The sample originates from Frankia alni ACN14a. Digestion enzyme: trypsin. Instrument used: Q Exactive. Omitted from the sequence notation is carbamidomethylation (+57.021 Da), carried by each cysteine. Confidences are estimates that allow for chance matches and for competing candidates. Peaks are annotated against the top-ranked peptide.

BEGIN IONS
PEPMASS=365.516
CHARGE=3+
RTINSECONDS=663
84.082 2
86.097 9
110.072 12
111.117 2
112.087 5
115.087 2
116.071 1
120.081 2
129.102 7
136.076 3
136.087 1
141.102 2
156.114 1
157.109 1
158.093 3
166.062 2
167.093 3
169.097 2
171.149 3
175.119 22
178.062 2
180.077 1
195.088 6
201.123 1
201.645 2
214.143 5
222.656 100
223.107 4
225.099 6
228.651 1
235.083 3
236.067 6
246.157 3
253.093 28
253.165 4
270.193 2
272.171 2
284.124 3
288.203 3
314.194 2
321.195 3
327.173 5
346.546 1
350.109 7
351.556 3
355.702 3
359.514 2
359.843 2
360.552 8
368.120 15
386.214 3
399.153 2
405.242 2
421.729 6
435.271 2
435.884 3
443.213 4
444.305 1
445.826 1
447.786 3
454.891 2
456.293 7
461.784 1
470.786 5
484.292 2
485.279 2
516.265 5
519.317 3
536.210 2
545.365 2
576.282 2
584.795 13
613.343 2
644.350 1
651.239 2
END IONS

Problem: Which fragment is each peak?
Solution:
ion	m/z
y1 +R	175.119
y3 +IR	444.305
y3++	222.656
y7++	421.729
y8+++ +H	327.173
b2 +DH	253.093
b3 +D	368.120
b5 +PA	536.210
b6 +D	651.239
y1-H2O	157.109
y1-NH3	158.093
y2-NH3	314.194
y3-NH3++	214.143
y5-NH3	613.343
y6-NH3++	355.702
b2-H2O	235.083
b3-H2O	350.109
a2	225.099
precursor-H2O+++	359.514
precursor-NH3+++	359.843
int(PA-CO)	141.102
int(PA)	169.097
int(IR)	270.193
int(DPA)	284.124
int(DPAD)	399.153
immonium L/I	86.097
immonium H	110.072
immonium R-NH3	112.087

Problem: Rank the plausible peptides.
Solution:
- DHDPADIRR | 99%